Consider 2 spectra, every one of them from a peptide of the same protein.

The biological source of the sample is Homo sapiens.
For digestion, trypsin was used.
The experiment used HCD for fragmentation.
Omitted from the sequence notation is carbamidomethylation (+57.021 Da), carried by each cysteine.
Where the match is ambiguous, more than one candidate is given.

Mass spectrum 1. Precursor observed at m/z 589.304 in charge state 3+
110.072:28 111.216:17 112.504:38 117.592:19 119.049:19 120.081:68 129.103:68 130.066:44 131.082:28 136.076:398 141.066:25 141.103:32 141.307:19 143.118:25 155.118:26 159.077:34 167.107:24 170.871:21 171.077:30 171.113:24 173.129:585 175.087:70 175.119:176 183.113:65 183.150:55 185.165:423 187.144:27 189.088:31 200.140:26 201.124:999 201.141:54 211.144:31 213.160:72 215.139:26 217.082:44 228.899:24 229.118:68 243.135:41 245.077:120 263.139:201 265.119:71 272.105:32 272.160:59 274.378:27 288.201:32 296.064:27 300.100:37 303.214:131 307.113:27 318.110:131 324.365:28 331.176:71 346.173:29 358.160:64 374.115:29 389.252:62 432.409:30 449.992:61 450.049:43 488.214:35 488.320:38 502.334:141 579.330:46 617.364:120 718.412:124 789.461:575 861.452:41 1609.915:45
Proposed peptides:
- SIAVWDM[Oxidation]ASATDITLR: 90%
Fragment ions:
mz,ion
131.08,AS-CO internal
141.07,AS-H2O internal
143.12,AV-CO internal
159.08,AS internal
171.11,AV internal
173.13,a2
175.12,y1
183.11,b2-H2O
187.14,IT-CO internal
189.09,TD-CO internal
201.12,b2
215.14,IT internal
217.08,TD internal
229.12,DI internal
272.16,b3
288.20,y2
389.25,y3
502.33,y4
617.36,y5
718.41,y6

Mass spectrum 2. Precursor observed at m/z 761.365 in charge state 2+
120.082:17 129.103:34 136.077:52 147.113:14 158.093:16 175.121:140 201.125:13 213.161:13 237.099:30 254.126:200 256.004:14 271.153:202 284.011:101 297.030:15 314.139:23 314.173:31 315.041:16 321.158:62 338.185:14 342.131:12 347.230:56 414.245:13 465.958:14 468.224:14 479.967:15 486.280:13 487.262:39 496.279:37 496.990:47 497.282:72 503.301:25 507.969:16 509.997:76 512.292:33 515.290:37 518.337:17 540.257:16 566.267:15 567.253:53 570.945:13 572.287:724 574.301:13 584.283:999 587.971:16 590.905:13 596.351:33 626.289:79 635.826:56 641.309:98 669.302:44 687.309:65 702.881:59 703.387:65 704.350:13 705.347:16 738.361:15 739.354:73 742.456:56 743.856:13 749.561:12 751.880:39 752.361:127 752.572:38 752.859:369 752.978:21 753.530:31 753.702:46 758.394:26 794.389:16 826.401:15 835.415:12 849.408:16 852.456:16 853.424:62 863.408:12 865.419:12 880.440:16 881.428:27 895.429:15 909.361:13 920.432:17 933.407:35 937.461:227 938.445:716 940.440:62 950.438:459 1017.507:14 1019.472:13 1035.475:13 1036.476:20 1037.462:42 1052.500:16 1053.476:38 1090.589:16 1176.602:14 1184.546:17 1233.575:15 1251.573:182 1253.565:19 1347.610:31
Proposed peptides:
- NRPTDGPPN[Deamidated]SFYR: 99%
Fragment ions:
mz,ion
120.08,imm. F
136.08,imm. Y
158.09,y1-NH3
175.12,y1
254.13,b2-NH3
271.15,b2
314.14,PTD internal
321.16,b6^2
338.19,y2
468.22,y3-NH3
566.27,b5-H2O
567.25,b5-NH3
572.29,y4
584.28,b5
626.29,y11^2
641.31,b6
669.30,y5-H2O
687.31,y5
704.35,y12^2
738.36,b7
752.36,precursor-H2O^2
752.86,precursor-NH3^2
835.42,b8
863.41,y7-H2O
881.43,y7
920.43,y8-H2O
933.41,b9-NH3
938.45,y8
950.44,b9
1019.47,b10-H2O
1035.48,y9-H2O
1037.46,b10
1053.48,y9
1184.55,b11
1233.58,y11-H2O
1251.57,y11
1347.61,b12

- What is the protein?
  F-box/WD repeat-containing protein 11 (FBXW11, Q9UKB1).

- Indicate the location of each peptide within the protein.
  NRPTDGPPNSFYR (194-206), SIAVWDMASATDITLR (341-356).

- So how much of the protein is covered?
  Of 542 residues, they cover 29 (5%).